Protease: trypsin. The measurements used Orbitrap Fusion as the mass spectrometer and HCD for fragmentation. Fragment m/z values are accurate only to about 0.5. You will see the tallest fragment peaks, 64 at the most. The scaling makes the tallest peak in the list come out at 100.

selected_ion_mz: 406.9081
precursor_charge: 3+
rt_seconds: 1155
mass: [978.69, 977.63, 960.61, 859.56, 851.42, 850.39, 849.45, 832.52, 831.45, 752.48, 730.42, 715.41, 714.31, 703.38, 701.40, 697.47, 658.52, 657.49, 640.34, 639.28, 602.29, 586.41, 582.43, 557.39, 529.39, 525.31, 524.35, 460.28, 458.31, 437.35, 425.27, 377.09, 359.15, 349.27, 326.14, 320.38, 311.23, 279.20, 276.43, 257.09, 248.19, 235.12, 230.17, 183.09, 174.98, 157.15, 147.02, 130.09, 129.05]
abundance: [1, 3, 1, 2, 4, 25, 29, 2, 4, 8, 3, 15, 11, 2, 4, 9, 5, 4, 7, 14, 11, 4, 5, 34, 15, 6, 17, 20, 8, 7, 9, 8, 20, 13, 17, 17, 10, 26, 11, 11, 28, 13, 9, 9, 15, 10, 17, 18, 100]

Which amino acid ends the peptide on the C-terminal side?
Residue: lysine (K).

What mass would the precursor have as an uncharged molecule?
1217.702 Da, the result of (m/z minus 1.00728) times 3.

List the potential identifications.
LKKPLDFETK, 0.99

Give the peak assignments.
y1 at 147.02; y2 at 248.19; y4 at 524.35; y5 at 639.28; y5++ at 320.38; y6 at 752.48; y7 at 849.45; y7++ at 425.27; y8 at 977.63; y1-H2O at 129.05; y2-H2O at 230.17; y3-H2O at 359.15; y5-H2O++ at 311.23; y7-H2O at 831.45; y3 or y6++ at 377.09; y4 iso1 at 525.31; y5 iso1 at 640.34; y7-H2O iso1 at 832.52; y8 iso1 at 978.69

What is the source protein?
Cadherin-12 (Cdh12, Q5RJH3), residues 332 to 341.

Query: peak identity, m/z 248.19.
That's y2 at m/z 248.19, in other words the last 2 residues (TK), charge 1+.